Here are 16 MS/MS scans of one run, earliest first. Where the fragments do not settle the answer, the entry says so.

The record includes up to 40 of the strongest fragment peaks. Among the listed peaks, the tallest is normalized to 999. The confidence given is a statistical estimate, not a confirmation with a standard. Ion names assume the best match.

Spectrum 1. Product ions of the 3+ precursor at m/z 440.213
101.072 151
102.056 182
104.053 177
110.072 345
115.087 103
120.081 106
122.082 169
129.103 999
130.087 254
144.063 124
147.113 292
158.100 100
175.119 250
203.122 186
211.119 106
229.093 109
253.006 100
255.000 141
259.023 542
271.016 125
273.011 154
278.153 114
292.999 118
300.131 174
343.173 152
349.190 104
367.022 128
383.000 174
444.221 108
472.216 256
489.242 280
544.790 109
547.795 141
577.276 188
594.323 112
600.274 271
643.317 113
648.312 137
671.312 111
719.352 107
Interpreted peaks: 147.113 y1 +K; 278.153 y2 +M; 349.190 y3 +A; 577.276 y5 +NN; 648.312 y6 +A; 719.352 y7 +A; 343.173 b3 +ARD; 472.216 b4 +E; 600.274 b5 +Q; 671.312 b6 +A; 129.103 y1-H2O; 130.087 y1-NH3; 211.119 b2-NH3; 444.221 a4; 643.317 a6; 300.131 internal ANN; 101.072 imm(Q); 102.056 imm(E); 104.053 imm(M)
Candidate sequences:
1. ARDEQAANNAMK | secure
Bonds covered: 8 of 11
Precursor neutral mass: 1317.617 Da

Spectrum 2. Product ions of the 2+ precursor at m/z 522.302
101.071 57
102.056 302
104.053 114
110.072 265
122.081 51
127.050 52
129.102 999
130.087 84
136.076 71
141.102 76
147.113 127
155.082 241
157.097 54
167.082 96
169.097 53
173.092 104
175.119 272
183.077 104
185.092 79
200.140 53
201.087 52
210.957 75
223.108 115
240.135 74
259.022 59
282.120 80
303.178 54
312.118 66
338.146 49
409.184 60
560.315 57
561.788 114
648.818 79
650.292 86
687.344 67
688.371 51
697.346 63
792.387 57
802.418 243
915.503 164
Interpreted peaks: 175.119 y1 +R; 560.315 y5; 688.371 y6 +Q; 802.418 y7 +N; 915.503 y8 +L; 101.071 imm(Q)
Candidate sequences:
1. KLNQNSALR | probable
Bonds covered: 5 of 8
Precursor neutral mass: 1042.589 Da

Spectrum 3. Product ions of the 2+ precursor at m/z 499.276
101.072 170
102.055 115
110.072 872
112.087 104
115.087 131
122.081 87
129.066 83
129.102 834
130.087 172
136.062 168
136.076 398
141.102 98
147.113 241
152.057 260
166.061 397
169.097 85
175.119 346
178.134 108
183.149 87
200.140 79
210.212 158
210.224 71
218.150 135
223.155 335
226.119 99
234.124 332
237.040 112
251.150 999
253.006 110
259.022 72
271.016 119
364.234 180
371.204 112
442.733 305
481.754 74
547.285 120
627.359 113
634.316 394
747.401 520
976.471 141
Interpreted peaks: 147.113 y1 +K; 218.150 y2 +A; 547.285 y6; 634.316 y7 +S; 747.401 y8 +L; 442.733 y9++ +H; 251.150 b2 +LH; 364.234 b3 +L; 129.102 y1-H2O; 130.087 y1-NH3; 200.140 y2-H2O; 223.155 a2; 101.072 imm(Q); 110.072 imm(H)
Candidate sequences:
1. LHLSSGGQAK | secure
Bonds covered: 6 of 9
Precursor neutral mass: 996.537 Da

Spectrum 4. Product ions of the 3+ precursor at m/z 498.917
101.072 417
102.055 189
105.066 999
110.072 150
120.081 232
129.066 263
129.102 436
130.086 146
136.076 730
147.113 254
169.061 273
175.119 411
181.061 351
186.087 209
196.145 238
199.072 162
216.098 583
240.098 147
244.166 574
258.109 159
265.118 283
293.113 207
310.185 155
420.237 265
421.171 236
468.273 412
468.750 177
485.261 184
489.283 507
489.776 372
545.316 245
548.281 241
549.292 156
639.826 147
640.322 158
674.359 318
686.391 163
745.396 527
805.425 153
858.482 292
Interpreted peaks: 147.113 y1 +K; 545.316 y4 +QNR; 674.359 y5 +E; 745.396 y6 +A; 858.482 y7 +L; 639.826 y10++ +YEQ; 216.098 b2 +SQ; 129.102 y1-H2O; 130.086 y1-NH3; 485.261 y8-NH3++; 549.292 y9-H2O++; 199.072 b2-NH3; 421.171 internal QYE; 101.072 imm(Q); 102.055 imm(E); 136.076 imm(Y); 640.322 y10++ 13C
Candidate sequences:
1. SQYEQLAEQNRK via the M+1 peak | probable
Bonds covered: 6 of 11
Precursor neutral mass: 1493.729 Da (M+1 peak)

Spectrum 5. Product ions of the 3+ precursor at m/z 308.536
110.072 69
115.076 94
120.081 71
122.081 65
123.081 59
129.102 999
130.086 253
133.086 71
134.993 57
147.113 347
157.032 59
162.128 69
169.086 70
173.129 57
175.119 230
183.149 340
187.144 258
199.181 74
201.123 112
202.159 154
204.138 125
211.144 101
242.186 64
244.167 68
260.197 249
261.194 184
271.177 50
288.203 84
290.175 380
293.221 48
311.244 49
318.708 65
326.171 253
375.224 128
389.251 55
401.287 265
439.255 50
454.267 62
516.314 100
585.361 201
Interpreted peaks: 147.113 y1 +K; 260.197 y2 +L; 389.251 b7++; 129.102 y1-H2O; 130.086 y1-NH3; 242.186 y2-H2O; 211.144 b2-NH3; 162.128 b3-H2O++
Candidate sequences:
1. KVLPEPLK | outside chance
2. LVPSGPLLK | outside chance
More than one sequence is compatible with the scan.
Precursor neutral mass: 922.586 Da

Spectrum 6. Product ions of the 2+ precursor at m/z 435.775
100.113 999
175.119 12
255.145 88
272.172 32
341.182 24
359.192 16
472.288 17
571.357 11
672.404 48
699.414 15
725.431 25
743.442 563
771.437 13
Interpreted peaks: 175.119 y1 +R; 272.172 y2 +P; 472.288 y4 +SL; 255.145 y2-NH3
Candidate sequences:
1. ALTLSLPR | favoured
Precursor neutral mass: 869.535 Da

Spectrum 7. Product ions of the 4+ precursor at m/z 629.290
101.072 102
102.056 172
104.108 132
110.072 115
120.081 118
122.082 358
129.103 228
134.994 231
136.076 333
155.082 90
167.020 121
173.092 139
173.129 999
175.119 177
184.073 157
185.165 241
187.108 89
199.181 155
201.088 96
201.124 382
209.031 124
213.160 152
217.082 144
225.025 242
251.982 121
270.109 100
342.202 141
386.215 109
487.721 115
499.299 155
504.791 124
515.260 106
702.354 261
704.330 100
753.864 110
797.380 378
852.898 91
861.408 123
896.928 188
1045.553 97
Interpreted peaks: -
Candidate sequences: no peptide assigned
Precursor neutral mass: 2513.131 Da

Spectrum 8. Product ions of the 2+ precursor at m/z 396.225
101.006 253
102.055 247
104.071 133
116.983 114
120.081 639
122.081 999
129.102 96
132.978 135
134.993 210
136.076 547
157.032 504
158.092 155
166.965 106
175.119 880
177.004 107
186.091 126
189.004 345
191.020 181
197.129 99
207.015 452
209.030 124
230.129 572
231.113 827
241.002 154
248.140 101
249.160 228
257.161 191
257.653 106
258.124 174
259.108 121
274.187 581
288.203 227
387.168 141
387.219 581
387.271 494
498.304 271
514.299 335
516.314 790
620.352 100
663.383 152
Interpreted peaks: 175.119 y1 +R; 288.203 y2 +L; 516.314 y4 +DL; 663.383 y5 +F; 158.092 y1-NH3; 498.304 y4-H2O; 258.124 b3-H2O; 248.140 a3; 387.219 precursor-H2O++; 120.081 imm(F)
Candidate sequences:
1. GAFDLLR | favoured
Precursor neutral mass: 790.435 Da

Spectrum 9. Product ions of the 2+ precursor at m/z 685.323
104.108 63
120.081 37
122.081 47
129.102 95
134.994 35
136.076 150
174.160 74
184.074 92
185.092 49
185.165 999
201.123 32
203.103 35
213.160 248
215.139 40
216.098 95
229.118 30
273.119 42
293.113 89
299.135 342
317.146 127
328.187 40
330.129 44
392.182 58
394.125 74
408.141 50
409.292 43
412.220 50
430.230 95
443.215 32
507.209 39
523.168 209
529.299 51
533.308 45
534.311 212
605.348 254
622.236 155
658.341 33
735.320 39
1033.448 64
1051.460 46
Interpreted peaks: -
Candidate sequences: no peptide assigned
Precursor neutral mass: 1368.631 Da

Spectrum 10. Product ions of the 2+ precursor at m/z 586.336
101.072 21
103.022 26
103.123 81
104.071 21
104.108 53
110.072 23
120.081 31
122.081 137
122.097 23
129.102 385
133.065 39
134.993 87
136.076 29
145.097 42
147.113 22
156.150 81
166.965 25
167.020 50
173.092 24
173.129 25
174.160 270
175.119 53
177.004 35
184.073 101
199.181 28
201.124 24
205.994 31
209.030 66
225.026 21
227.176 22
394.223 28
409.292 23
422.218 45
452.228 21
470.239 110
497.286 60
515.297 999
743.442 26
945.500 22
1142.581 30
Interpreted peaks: -
Candidate sequences: unidentified
Precursor neutral mass: 1170.657 Da

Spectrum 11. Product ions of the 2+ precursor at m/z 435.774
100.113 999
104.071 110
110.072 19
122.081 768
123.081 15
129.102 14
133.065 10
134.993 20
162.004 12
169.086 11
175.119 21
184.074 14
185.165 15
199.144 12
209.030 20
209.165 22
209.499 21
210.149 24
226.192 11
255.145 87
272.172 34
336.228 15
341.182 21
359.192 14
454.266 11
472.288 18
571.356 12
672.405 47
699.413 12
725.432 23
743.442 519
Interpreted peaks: -
Candidate sequences: unknown
Precursor neutral mass: 869.533 Da

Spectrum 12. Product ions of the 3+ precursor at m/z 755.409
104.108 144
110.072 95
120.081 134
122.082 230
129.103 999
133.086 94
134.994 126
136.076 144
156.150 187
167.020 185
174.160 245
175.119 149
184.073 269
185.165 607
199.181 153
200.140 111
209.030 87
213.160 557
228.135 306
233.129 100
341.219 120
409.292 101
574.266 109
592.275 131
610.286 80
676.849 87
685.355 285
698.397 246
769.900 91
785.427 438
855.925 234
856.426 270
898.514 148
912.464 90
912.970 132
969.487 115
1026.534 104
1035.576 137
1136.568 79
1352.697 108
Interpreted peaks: -
Candidate sequences: no peptide assigned
Precursor neutral mass: 2263.205 Da

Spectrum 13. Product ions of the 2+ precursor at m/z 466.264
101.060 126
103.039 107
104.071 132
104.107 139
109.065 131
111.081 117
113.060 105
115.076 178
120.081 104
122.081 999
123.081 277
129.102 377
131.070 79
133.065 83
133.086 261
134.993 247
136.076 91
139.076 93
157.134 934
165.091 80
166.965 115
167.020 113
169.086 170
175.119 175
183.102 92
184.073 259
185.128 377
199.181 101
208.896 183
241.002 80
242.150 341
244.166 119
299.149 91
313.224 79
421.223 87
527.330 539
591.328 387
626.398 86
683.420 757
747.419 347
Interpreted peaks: -
Candidate sequences: unidentified
Precursor neutral mass: 930.513 Da

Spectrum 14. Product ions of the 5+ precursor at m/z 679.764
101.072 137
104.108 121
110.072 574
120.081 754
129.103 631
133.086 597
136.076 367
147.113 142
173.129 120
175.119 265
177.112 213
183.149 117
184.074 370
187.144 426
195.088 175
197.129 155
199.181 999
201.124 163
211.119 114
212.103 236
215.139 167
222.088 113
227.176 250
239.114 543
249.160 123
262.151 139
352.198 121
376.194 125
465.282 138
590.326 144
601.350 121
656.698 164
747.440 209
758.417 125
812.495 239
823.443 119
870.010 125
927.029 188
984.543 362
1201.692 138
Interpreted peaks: -
Candidate sequences: no peptide assigned
Precursor neutral mass: 3393.784 Da

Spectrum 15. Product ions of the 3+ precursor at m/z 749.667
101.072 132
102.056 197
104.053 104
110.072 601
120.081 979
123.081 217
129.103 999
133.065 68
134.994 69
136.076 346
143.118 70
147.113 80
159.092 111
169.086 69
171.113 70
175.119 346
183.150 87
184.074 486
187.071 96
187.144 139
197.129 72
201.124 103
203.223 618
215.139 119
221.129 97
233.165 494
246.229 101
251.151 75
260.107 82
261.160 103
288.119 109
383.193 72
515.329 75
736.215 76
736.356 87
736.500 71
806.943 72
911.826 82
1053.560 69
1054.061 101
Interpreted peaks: -
Candidate sequences: unassigned
Precursor neutral mass: 2245.979 Da

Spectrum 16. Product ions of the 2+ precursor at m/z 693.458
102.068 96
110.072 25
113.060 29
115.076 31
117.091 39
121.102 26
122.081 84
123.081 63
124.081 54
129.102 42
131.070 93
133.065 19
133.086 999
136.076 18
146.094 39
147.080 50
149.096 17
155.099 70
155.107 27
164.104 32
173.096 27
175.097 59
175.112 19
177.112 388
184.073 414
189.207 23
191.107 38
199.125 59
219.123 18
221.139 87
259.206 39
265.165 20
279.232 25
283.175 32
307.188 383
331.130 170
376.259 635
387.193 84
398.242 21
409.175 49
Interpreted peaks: -
Candidate sequences: none found
Precursor neutral mass: 1384.901 Da

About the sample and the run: Species sampled: Macrostomum lignano. The study identifies the proteins behind temporary adhesion in the flatworm Macrostomum lignano. Adhesive footprints from intact and tail-amputated worms, deglycosylated tail tissue, and lectin PNA pull-downs with blocked-lectin controls were analysed by LC-MS/MS after digestion with different proteases. Conditions of this sample: strain: DV1. Protein digestion was performed with trypsin. The mass spectrometer used was Q Exactive, with HCD as the fragmentation method.